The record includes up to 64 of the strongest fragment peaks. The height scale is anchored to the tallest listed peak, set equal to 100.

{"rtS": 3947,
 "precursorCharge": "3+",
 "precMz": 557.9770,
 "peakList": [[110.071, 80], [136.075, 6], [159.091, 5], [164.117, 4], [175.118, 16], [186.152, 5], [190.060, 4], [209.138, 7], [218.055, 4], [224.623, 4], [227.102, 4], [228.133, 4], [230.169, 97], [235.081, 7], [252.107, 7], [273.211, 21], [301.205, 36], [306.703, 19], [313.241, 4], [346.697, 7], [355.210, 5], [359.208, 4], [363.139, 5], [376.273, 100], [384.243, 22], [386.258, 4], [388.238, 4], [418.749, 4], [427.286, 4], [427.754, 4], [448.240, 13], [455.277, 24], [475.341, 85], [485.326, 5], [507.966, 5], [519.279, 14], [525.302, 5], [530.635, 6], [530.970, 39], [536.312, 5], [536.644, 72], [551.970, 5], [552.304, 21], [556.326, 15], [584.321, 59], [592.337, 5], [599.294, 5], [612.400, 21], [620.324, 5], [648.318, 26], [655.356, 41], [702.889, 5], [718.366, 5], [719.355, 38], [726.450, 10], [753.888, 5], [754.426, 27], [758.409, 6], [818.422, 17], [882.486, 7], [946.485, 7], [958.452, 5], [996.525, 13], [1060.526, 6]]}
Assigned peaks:
- y1 +K(+229.16), 376.273
- y2 +V, 475.341
- y3 +H, 612.400
- y3^2+, 306.703
- y5^2+ +QN, 427.754
- b1 +(+229.16)-A, 301.205
- b2 +M(+15.99), 448.240
- b3 +A, 519.279
- b4 +E, 648.318
- b5 +A, 719.355
- b6 +V, 818.422
- b7 +Q, 946.485
- b8 +N, 1060.526
- b9^2+ +H, 599.294
- y4-17^2+, 355.210
- b2-64, 384.243
- b3-64, 455.277
- b4-64, 584.321
- b5-64, 655.356
- b6-64, 754.426
- b7-64, 882.486
- b8-64, 996.525
- a1, 273.211
- a4, 620.324
- prec-64^3+, 536.644
- prec-18^3+, 551.970
- prec-17^3+, 552.304
- int(VQ), 228.133
- int(NH), 252.107
- imm. H, 110.071
- cleaved tag, 230.169
Proposed peptides:
#1 (+229.16)-AM(+15.99)AEAVQNHVK(+229.16) (0.99)
Formula: C66[13C]8H124N18[15N]2O21S
Monoisotopic mass: 1670.9180 Da
Explained intensity: 80%
Measured neutral mass: 1670.909 Da

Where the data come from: The study covers Mus musculus and Rattus norvegicus. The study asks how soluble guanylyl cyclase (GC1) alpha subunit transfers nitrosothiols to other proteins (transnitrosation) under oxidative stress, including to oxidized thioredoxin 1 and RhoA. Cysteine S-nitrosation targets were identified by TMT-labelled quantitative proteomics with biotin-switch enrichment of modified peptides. Proteins digested with trypsin, TMT 10-plex labelled, pooled, high-pH RP fractionated; biotinylated (formerly S-nitrosated) peptides enriched by avidin affinity; nano-LC C18 on Orbitrap, data-dependent CID MS/MS. The proteins had been digested by trypsin. Instrument | Q Exactive HF.